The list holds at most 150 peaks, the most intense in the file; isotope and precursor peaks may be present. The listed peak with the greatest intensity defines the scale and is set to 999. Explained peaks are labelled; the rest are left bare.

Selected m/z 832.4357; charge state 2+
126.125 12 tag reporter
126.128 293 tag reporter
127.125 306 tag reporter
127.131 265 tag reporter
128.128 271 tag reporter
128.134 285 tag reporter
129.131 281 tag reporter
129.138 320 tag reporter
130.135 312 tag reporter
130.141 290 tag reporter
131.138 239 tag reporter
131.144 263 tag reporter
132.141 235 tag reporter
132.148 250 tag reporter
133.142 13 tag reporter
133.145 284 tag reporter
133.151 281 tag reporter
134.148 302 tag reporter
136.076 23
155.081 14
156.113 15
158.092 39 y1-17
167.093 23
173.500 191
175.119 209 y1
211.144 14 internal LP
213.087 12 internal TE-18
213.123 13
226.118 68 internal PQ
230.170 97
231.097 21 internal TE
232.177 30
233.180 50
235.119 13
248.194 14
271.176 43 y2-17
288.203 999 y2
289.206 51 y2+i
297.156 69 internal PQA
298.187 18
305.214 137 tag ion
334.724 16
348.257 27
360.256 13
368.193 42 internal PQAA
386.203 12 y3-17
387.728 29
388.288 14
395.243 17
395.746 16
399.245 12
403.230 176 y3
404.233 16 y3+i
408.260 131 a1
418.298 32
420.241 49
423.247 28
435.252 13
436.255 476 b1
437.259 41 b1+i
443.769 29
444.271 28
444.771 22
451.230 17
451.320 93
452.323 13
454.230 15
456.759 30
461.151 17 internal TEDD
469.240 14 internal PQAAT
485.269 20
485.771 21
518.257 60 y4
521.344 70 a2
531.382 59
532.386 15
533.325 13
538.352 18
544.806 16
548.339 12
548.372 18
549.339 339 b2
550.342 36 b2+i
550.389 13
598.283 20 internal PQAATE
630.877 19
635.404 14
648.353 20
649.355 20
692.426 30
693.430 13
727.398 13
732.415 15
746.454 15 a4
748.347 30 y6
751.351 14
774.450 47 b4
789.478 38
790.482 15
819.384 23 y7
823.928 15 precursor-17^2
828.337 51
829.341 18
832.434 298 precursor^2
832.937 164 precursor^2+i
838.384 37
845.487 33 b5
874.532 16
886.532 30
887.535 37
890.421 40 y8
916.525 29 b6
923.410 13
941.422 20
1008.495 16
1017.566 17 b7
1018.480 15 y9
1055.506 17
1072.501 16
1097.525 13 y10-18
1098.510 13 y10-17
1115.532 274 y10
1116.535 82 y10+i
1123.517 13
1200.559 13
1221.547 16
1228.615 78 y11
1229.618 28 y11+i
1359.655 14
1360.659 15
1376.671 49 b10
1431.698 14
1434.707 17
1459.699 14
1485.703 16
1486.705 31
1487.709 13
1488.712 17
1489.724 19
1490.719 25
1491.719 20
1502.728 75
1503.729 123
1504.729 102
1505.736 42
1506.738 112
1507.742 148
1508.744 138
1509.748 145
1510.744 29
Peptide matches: {"(+304.21)-MLPQAATEDDIR": "secure, 99%"}
PTMs: a TMTpro tag on the N-terminus
Molecular formula: C64[13C]7H119N17[15N]2O24S
Intensity explained: 76%
Probably mixed in: (+304.21)-DLDGSYDQLTGHPPGPSK(+304.21) (3+), giving 451.320 = y1; 533.325 = b2; 538.352 = y2; 635.404 = y3; 648.353 = b3; 692.426 = y4; 789.478 = y5; 886.532 = y6

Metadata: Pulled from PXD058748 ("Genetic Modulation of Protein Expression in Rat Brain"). Origin (species): Rattus norvegicus. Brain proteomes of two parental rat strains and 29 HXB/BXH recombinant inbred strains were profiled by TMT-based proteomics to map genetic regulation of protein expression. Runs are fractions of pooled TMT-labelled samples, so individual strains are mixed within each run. The sample: material: whole brain. Protein digestion was performed with trypsin. Peptides were fragmented with HCD and the spectra were recorded on Orbitrap Fusion.